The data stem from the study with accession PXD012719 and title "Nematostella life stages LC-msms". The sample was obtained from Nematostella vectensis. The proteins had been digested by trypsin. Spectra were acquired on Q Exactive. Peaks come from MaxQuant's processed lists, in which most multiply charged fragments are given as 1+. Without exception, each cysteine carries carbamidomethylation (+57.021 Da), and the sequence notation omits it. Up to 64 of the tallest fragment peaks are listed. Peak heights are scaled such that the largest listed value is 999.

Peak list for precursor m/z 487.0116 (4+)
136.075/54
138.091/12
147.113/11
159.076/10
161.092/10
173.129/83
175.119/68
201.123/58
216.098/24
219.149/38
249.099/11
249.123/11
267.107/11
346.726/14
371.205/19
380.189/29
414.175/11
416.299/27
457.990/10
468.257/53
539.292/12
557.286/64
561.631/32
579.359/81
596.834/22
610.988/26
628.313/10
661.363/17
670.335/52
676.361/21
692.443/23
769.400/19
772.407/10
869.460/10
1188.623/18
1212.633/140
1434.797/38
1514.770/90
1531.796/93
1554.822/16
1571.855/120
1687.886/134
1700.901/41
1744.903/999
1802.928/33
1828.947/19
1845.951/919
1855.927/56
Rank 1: VTGGVYRPPAAYRPPGMR
Est. probability: 0.90
Other candidates: none found
Elemental formula: C87H137N27O22S | Precursor error: +1.1 ppm | Share of listed intensity explained: 75% | Taxon: Nematostella vectensis | Measured neutral mass: 1944.017 Da | Residues the ladder does not order: G4-V5, Y6-R7, P8-R13, P14-M17
Fragment annotation:
ion	m/z
y16	1744.903
y17	1845.951
y11	1212.633
y15	1687.886
y13	1531.796
y13-17	1514.770
a2	173.129
y1	175.119
y5	557.286
b2	201.123
imm(Y)	136.075
internal-TGG	216.098
y12-17^2+	676.361
internal-TG	159.076